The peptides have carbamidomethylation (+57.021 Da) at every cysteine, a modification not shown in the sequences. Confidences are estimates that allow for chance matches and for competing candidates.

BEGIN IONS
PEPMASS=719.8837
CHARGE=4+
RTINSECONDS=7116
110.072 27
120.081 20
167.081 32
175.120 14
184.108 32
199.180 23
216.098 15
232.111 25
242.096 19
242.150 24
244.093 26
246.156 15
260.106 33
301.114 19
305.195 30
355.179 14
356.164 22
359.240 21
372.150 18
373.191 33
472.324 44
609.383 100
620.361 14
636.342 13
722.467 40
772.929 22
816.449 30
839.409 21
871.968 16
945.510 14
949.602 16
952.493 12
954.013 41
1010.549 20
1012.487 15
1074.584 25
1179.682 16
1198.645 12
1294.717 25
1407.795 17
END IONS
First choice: QMLINEGAIFQSHLDTENLIHLIAR
Match confidence: near certain, 99%
Not ruled out: nothing close
Mods: none | Calculated mass: 2875.5014 Da | Precursor mass error: +1.5 ppm | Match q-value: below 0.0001 | Source protein: Amidophosphoribosyltransferase (purF, A0AAI8MPA0) | Organism: Helicobacter cinaedi
What each peak is:
110.072,Imm-H
120.081,Imm-F
175.120,y1
216.098,QS internal
232.111,a2
242.096,b2-H2O
242.150,GAI internal
244.093,NE internal
246.156,y2
260.106,b2
301.114,NEG internal
305.195,y5 2+
355.179,b3-H2O
356.164,b3-NH3
359.240,y3
372.150,NEGA internal
373.191,b3
472.324,y4
609.383,y5
636.342,y16 3+
722.467,y6
772.929,y13 2+
816.449,y14 2+
839.409,b8-H2O
871.968,y15-NH3 2+
949.602,y8
952.493,b9-H2O
954.013,y16 2+
1010.549,y17 2+
1012.487,b18-H2O 2+
1074.584,y19 2+
1179.682,y10
1294.717,y11
1407.795,y12

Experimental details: The sample was obtained from Helicobacter cinaedi CCUG 18818 = ATCC BAA-847. Proteome of Helicobacter cinaedi strain BAA-847 was profiled under standard culture conditions and after 24 h infection of M1-type macrophages derived from donor blood, to find proteins linked to pathogenicity and foam cell formation. Experimental condition: strain: ATCC BAA-847. Peptides were generated by digestion with trypsin. Measurements were performed with Q Exactive HF as the instrument.